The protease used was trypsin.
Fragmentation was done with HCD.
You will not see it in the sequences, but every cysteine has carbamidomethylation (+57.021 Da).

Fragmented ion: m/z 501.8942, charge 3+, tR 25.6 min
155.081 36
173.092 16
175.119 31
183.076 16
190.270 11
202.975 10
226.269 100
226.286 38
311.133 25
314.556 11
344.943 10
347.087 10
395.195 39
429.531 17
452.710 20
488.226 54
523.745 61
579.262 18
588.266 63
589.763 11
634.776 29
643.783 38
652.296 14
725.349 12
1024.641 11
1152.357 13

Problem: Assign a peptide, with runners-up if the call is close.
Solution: EAQEAADEAERER
Confidence: 0.99
Alternative assignments: none found

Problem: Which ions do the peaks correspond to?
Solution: 175.119 [y1], 395.195 [y6^2], 452.710 [y7^2], 488.226 [y8^2], 523.745 [y9^2], 588.266 [y10^2], 652.296 [y11^2], 579.262 [y10-H2O^2], 643.783 [y11-NH3^2], 183.076 [b2-H2O], 311.133 [b3-H2O], 173.092 [a2]